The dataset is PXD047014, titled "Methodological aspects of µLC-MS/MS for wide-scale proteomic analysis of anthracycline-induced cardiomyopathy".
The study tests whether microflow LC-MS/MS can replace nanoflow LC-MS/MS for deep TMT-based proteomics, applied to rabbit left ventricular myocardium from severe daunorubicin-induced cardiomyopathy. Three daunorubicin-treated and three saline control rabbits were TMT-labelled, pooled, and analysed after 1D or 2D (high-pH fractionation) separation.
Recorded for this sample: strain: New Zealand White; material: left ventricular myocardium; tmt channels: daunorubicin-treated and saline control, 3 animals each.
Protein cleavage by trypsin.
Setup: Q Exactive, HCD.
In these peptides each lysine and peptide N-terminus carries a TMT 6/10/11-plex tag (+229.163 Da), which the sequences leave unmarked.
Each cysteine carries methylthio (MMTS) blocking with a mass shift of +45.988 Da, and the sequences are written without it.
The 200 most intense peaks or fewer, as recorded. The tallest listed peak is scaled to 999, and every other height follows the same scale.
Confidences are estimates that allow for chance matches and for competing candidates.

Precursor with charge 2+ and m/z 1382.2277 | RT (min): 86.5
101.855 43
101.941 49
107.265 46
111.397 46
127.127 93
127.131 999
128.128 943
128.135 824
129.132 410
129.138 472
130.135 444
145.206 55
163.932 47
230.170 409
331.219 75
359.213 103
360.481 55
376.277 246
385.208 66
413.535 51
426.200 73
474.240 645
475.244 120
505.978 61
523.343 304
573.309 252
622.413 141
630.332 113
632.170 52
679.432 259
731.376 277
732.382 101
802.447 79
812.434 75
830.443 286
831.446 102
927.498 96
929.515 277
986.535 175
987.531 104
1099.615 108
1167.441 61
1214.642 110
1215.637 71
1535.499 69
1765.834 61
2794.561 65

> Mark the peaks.
376.277 → y1
523.343 → y2
622.413 → y3
679.432 → y4
927.498 → y6
359.213 → b1
474.240 → b2
573.309 → b3
630.332 → b4
731.376 → b5
830.443 → b6
929.515 → b7
986.535 → b8
1099.615 → b9
1214.642 → b10
812.434 → b6-H2O
331.219 → a1
802.447 → a6
385.208 → int VGID
230.170 → tag ion
127.127 → tag reporter
127.131 → tag reporter
128.128 → tag reporter
128.135 → tag reporter
129.132 → tag reporter
129.138 → tag reporter
130.135 → tag reporter
475.244 → b2 iso1
732.382 → b5 iso1
831.446 → b6 iso1
987.531 → b8 iso1
1215.637 → b10 iso1

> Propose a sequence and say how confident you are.
EDVGTVVGIDLGTTYSCVGVFK
Certainty: 99%
Lower-ranked matches: -

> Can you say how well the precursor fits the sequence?
Since the calculated m/z is 1382.2211, the error works out to +4.8 ppm.

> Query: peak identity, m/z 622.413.
m/z 622.413 represents y3, namely the last 3 residues (VFK), charge 1+.

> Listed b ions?
b1, b2, b3, b4, b5, b6, b7, b8, b9 and b10.

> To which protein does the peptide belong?
Endoplasmic reticulum chaperone BIP (HSPA5, A0A5F9C804), residues 26 to 47.